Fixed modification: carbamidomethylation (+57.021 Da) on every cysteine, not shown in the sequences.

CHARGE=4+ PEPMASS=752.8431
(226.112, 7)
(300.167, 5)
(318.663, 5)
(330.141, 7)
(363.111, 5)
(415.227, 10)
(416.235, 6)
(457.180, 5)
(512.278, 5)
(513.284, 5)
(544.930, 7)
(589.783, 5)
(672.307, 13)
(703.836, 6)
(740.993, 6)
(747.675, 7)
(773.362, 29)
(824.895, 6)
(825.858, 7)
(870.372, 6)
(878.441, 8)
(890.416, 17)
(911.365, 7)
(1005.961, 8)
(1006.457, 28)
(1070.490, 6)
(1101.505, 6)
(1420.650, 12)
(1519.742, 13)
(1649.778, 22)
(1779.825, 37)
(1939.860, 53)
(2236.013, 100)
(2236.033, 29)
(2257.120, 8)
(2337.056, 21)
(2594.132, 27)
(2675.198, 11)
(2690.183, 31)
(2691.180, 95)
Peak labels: 878.441 (y8), 589.783 (y10++), 703.836 (y12++), 1519.742 (y13), 824.895 (y14++), 1779.825 (y15), 890.416 (y15++), 1939.860 (y16), 1005.961 (y17++), 2236.013 (y19), 2337.056 (y20), 2594.132 (y22), 2691.180 (y23), 415.227 (b4), 512.278 (b5), 672.307 (b6), 773.362 (b7), 300.167 (b3-H2O), 363.111 (int(ACM)), 457.180 (int(PQAC))
ID: IGFPPCTPQACMEILDHYGIDCTGKK
Probability: 99%
Molecular formula: C130H202N34O40S4
Theoretical neutral mass: 3007.3700 Da
Intensity explained: 68%
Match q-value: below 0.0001
Measured neutral mass: 3007.343 Da
Residues the ladder does not order: I1-F3, P8-Q9, L15-D16, H17-Y18, G19-K26

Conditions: Digestion was done with trypsin.